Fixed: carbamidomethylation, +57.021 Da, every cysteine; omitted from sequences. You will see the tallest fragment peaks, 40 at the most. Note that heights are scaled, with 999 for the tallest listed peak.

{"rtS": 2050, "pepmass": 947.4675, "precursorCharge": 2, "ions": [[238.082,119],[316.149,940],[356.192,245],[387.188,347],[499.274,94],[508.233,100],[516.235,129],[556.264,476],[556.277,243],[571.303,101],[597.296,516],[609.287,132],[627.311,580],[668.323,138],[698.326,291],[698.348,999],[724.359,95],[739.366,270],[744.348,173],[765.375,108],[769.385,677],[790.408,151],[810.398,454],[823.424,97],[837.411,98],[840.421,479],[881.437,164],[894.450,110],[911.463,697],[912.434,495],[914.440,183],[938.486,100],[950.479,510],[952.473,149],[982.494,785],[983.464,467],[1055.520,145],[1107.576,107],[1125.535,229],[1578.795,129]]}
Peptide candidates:
1. AAAAEAAAAAAAAPAVEEAPAE, secure, 98%
Modifications: none
Calculated monoisotopic mass: 1892.9116 Da
Cleavages seen: 11 of 21
Protein: Small ribosomal subunit protein bS16 (rpsP, B8GVS9)
Position in protein: 129-150
Protein's organism: Caulobacter vibrioides
Observed mass: 1892.920 Da
Peptide ends: one end was not made by the enzyme
Residues the ladder does not order: A1-A7, P14-A15, V16-E17, P20-E22
Marked peaks: 316.149 is y3; 387.188 is y4; 516.235 is y5; 744.348 is y7; 912.434 is y9; 983.464 is y10; 1125.535 is y12; 556.277 is b7; 627.311 is b8; 698.348 is b9; 769.385 is b10; 840.421 is b11; 911.463 is b12; 982.494 is b13; 1578.795 is b19; 609.287 is b8-H2O

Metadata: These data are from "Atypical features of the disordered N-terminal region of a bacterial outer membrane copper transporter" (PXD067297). Sampled organism(s): Caulobacter vibrioides NA1000. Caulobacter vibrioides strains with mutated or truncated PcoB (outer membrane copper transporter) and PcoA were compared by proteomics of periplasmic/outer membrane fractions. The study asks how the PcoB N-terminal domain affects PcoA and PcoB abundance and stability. Recorded for this sample: strain: NA1000; medium: PYE. Digestion: trypsin. Note that the instrument was timsTOF Pro.